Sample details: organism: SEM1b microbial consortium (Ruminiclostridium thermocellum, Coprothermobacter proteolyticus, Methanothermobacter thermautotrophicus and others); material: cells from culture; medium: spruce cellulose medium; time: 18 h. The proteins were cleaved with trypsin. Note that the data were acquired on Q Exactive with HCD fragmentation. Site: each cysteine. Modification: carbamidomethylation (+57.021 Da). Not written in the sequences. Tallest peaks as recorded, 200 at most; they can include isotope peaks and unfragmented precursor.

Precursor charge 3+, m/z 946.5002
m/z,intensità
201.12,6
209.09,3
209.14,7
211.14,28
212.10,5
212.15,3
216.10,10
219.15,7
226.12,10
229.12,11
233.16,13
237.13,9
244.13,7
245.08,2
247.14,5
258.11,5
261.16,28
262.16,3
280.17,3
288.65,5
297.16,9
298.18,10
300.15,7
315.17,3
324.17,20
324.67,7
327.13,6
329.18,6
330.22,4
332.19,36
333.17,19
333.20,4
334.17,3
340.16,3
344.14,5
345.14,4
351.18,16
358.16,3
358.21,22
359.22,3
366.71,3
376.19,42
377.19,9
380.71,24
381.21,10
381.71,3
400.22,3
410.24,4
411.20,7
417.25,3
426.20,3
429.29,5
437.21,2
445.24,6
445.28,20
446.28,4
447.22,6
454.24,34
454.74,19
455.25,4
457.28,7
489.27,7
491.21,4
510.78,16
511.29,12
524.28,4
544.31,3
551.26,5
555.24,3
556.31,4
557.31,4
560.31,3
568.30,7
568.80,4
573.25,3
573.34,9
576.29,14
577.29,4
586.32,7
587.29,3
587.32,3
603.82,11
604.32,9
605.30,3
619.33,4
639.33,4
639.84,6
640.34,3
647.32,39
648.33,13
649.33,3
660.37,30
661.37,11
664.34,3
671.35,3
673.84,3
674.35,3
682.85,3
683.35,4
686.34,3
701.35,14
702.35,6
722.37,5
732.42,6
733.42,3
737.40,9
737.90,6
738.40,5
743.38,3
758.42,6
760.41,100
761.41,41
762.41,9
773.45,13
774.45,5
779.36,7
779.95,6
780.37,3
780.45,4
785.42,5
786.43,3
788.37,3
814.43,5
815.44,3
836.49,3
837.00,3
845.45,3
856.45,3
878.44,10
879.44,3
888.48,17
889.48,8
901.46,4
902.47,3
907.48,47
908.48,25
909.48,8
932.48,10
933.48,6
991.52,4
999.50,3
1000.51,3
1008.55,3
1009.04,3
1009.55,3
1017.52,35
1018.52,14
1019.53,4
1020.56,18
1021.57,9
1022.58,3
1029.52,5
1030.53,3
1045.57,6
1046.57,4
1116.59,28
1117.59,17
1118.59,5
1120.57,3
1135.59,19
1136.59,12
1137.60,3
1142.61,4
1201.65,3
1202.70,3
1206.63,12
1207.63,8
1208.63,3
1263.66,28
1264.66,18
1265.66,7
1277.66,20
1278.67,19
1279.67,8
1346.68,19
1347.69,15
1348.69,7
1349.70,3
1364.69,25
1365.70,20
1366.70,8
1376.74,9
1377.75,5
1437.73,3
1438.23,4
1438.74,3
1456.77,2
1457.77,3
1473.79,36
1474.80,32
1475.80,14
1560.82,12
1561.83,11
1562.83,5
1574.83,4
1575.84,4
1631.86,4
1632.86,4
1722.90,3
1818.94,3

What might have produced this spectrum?
HVNPQAIFIDAASPLFVEDISQIANK, 99%

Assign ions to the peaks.
  760.41 b7
  907.48 b8
  376.19 internal-FID
  761.41 b7 iso1
  647.32 b6
  1473.79 y13
  332.19 y3
  1017.52 y9
  454.24 b8^2
  1474.80 y13 iso1
  660.37 y6
  261.16 y2
  1263.66 y11
  1116.59 y10
  211.14 internal-PL
  1364.69 b13
  908.48 b8 iso1
  380.71 b7^2
  358.21 internal-PLF
  1277.66 b12
  445.28 y4
  324.17 b6^2
  1365.70 b13 iso1
  454.74 b8^2 iso1
  1346.68 b13-H2O
  1135.59 b10
  333.17 b3-H2O
  1278.67 b12 iso1
  1264.66 y11 iso1
  1020.56 b9
  1117.59 y10 iso1
  888.48 y8
  351.18 b3
  510.78 b9^2
  1347.69 b13-H2O iso1
  1018.52 y9 iso1
  701.35 internal-PLFVED
  1475.80 y13 iso2
  576.29 b5
  648.33 b6 iso1
  773.45 y7
  1206.63 b11
  1560.82 y14
  1136.59 b10 iso1
  511.29 b9^2 iso1
  229.12 internal-ID
  603.82 b11^2
  661.37 y6 iso1
  1561.83 y14 iso1
  298.18 internal-SPL
  216.10 internal-SQ
  226.12 internal-PQ
  381.21 b7^2 iso1
  1376.74 y12
  1021.57 b9 iso1
  237.13 b2
  297.16 internal-PQA
  377.19 internal-FID iso1
  573.34 y5
  762.41 b7 iso2
  737.40 y13^2
  604.32 b11^2 iso1
  1279.67 b12 iso2
  889.48 y8 iso1
  909.48 b8 iso2
  1207.63 b11 iso1
  1366.70 b13 iso2
  219.15 internal-FV-CO
  1265.66 y11 iso2
  457.28 internal-PLFV
  209.14 a2
  1348.69 b13-H2O iso2
  489.27 internal-IFID
  586.32 internal-PLFVE
  300.15 internal-IDA
  411.20 internal-NPQA
  244.13 y2-NH3
  324.67 b6^2 iso1
  568.30 b10^2
  639.84 b12^2 iso1
  445.24 internal-SPLF
  702.35 internal-PLFVED iso1
  737.90 y13^2 iso1
  329.18 internal-ISQ
  447.22 internal-FIDA
  732.42 a7
  201.12 internal-IS
  258.11 internal-DAA
  1377.75 y12 iso1
  1562.83 y14 iso2
  1118.59 y10 iso2
  722.37 b14-H2O^2
  212.10 internal-NP
  738.40 y13^2 iso2
  288.65 b5^2
  774.45 y7 iso1
  247.14 internal-FV
  344.14 internal-VED
  1631.86 y15
  333.20 y3 iso1
  410.24 internal-PQAI
  639.33 b12^2
  556.31 y5-NH3
  446.28 y4 iso1
  568.80 b10^2 iso1
  491.21 internal-FVED
  683.35 b13^2 iso1
  1574.83 b15
  1632.86 y15 iso1
  577.29 b5 iso1
  619.33 a6
  1019.53 y9 iso2
  455.25 b8^2 iso2
  1575.84 b15 iso1
  345.14 internal-DAAS
  557.31 internal-PQAIF
  359.22 internal-PLF iso1
  1137.60 b10 iso2
  649.33 b6 iso2
  673.84 b13-H2O^2
  640.34 b12^2 iso2
  743.38 b7-NH3
  358.16 internal-EDI
  682.85 b13^2
  381.71 b7^2 iso2
  334.17 b3-H2O iso1
  400.22 internal-SQIA
  280.17 internal-SPL-H2O
  340.16 internal-NPQ
  1022.58 b9 iso2
  1208.63 b11 iso2
  212.15 internal-PL iso1
  1349.70 b13-H2O iso3
  999.50 y9-H2O
  315.17 y3-NH3
  733.42 a7 iso1
  1457.77 y13-NH3 iso1
  245.08 internal-ED
  1456.77 y13-NH3

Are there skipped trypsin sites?
There are none.